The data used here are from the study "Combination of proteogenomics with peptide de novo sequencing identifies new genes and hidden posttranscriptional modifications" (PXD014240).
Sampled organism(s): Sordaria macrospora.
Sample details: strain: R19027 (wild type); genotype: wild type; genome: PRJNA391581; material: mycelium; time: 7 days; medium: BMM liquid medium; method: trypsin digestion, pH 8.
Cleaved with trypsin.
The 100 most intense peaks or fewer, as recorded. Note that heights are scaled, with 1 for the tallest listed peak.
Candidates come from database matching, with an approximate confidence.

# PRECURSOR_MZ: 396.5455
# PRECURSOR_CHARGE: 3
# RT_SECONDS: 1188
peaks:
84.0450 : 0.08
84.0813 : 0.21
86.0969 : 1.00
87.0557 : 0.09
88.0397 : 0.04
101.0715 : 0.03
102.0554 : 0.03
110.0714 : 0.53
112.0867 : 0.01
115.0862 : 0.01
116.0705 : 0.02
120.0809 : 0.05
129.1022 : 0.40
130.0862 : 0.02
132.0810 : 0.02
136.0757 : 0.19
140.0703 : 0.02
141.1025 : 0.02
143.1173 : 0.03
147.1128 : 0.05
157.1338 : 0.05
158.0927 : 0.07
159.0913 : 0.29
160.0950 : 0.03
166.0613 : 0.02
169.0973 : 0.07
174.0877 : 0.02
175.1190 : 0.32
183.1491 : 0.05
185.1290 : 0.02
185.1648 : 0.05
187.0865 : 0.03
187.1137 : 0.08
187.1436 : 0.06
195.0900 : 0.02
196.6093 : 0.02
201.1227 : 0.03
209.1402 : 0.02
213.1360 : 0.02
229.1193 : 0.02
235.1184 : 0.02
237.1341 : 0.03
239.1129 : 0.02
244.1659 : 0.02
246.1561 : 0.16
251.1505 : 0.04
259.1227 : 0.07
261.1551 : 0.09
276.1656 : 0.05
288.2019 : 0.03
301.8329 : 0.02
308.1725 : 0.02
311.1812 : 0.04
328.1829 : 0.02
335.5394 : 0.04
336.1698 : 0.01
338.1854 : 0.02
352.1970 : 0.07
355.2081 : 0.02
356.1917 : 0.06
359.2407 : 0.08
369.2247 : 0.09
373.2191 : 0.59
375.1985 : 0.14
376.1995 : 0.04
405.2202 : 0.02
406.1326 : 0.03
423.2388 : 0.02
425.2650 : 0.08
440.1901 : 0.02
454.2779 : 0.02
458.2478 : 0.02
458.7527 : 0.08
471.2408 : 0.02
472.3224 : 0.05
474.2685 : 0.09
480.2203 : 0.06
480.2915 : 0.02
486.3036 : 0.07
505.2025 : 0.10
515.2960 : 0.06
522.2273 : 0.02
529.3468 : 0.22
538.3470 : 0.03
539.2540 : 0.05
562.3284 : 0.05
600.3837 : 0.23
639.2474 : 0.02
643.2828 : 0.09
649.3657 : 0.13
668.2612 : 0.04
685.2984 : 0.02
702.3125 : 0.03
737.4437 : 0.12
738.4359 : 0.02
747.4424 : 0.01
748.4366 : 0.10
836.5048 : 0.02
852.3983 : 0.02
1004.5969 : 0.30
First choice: NSTHVYIPTR
Est. probability: 99%
Formula: C52H82N16O16 | Monoisotopic mass: 1186.6095 Da | Error: +4.4 ppm | Matched intensity: 43% | Source protein: 1,4-alpha-glucan-branching enzyme (SMACR_04163, A0A8S8ZS78) | Protein positions: 684-693 | Precursor neutral mass: 1186.615 Da | Residues the ladder does not order: N1-H4
Fragment ions:
| m/z | ion |
|---|---|
| 86.0969 | immonium L/I |
| 87.0557 | a1 |
| 110.0714 | immonium H |
| 112.0867 | immonium R-17 |
| 136.0757 | immonium Y |
| 158.0927 | y1-17 |
| 174.0877 | a2 |
| 175.1190 | y1 |
| 187.1137 | y3^2 |
| 209.1402 | int HV-28 |
| 237.1341 | int HV |
| 239.1129 | int TH |
| 276.1656 | y2 |
| 355.2081 | y3-18 |
| 356.1917 | y3-17 |
| 373.2191 | y3 |
| 440.1901 | b4 |
| 486.3036 | y4 |
| 522.2273 | b5-17 |
| 539.2540 | b5 |
| 649.3657 | y5 |
| 685.2984 | b6-17 |
| 702.3125 | b6 |
| 748.4366 | y6 |
Probable second peptide in the scan: VKTLHPAVHAGILAR [z=4] - y2 246.1561, y3 359.2407, y4 472.3224, y5 529.3468, y6 600.3837, y7 737.4437, y8 836.5048, y10 1004.5969